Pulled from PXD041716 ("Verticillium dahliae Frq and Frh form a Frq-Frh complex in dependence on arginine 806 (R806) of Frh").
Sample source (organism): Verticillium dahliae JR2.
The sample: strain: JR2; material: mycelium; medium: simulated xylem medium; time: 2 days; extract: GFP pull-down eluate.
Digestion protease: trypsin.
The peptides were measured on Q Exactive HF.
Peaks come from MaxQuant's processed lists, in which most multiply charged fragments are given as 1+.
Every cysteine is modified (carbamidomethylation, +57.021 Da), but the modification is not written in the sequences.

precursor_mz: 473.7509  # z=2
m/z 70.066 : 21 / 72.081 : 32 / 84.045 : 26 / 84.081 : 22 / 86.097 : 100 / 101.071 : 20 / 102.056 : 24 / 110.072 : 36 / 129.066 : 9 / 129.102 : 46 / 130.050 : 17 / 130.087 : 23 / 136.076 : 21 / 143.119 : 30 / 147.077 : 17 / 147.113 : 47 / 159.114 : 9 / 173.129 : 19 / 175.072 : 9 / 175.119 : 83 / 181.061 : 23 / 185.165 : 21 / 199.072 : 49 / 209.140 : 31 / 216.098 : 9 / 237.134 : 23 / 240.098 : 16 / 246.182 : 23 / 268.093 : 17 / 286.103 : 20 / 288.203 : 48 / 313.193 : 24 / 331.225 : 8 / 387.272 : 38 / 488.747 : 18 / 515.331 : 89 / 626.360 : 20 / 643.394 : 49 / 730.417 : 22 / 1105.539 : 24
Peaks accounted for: 175.119 y1; 288.203 y2; 387.272 y3; 515.331 y4; 643.394 y5; 730.417 y6; 130.050 b1; 626.360 y5-NH3; 199.072 b2-H2O; 286.103 b3-H2O; 102.056 a1; 147.077 int(SS-CO); 175.072 int(SS); 216.098 int(SQ); 72.081 Imm-V; 84.045 Imm-Q-NH3; 86.097 Imm-L/I; 101.071 Imm-Q
Candidates:
1. [Acetyl]-SSSQQVLR (confidence 0.99)
Modifications: acetylation on the N-terminus
Chemical formula: C38H67N13O15
Calculated monoisotopic mass: 945.4880 Da
Backbone bonds with an ion: 7 of 7
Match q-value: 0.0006
Source protein: DUF967 domain-containing protein (BJF96_g778, A0A2J8DPP8)
Species: Verticillium dahliae
Observed mass: 945.487 Da
Order not fixed by the main ion series: none